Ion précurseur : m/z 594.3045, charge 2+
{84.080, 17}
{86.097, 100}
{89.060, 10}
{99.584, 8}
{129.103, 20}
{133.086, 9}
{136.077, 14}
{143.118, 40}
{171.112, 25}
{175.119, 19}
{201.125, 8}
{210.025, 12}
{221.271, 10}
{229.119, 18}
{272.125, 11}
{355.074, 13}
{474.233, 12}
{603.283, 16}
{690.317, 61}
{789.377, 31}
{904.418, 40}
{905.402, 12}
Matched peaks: 86.097 -> immonium L/I; 143.118 -> a(2); 171.112 -> b(2); 175.119 -> y(1); 201.125 -> internal ID-28; 229.119 -> internal ID; 474.233 -> y(4); 603.283 -> y(5); 690.317 -> y(6); 789.377 -> y(7); 904.418 -> y(8)
Candidate: GLIDVSENANR - 99%
Modified residues: none | Monoisotopic mass: 1186.5942 Da | Intensity explained: 73% | Bond coverage: 7 of 10 | Neutral mass: 1186.594 Da

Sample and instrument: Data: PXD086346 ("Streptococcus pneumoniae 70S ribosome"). Sample organism: Streptococcus pneumoniae TIGR4. Conditions of this sample: strain: TIGR4; material: purified 70S ribosome; extract: in-gel trypsin digest, three gel slices. Digestion was done with trypsin. What were the spectra measured on? Q Exactive HF.